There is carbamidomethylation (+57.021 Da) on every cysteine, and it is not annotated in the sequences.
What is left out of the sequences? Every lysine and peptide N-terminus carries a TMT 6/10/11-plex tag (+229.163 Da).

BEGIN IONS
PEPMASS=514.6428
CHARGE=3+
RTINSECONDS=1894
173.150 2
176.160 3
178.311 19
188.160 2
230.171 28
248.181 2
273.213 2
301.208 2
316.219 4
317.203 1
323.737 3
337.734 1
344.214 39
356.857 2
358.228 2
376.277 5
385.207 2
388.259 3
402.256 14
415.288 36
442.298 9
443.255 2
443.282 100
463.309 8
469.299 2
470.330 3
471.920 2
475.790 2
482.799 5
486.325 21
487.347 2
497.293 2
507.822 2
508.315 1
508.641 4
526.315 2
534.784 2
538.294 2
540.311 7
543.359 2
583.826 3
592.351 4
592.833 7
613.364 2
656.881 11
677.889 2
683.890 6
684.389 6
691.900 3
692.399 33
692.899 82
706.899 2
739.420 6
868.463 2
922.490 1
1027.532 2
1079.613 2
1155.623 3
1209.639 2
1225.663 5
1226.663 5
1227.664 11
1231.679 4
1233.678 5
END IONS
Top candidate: SKEFESK, probability 90%
PTMs: only the fixed ones
Calculated monoisotopic mass: 1540.9069 Da
Bond coverage: 6 of 6
Labelled peaks: 230.171 cleaved tag | 317.203 b1 | 337.734 b2^2 | 376.277 y1 | 402.256 b3^2 | 463.309 y2 | 475.790 b4^2 | 508.641 p-H2O^3 | 540.311 b5^2 | 583.826 b6^2 | 592.351 y3 | 613.364 y6^2 | 739.420 y4 | 868.463 y5 | 1079.613 b5

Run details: Organism(s): Arabidopsis thaliana. Seedlings lysed in urea/SDS buffer, FASP digestion, TMT6 labelling, offline pre-fractionation on Ultimate 3000, nano-LC-MS/MS on Orbitrap Fusion Lumos with EASY-nLC; Proteome Discoverer 2.1 and Scaffold Q+. Recorded for this sample: strain: Col-4; material: seedlings; genotype: wild type; medium: half-strength Murashige and Skoog, 1% sucrose, agar; fraction: 5. The protease used was trypsin. MS/MS on Orbitrap Fusion Lumos, fragmentation by HCD.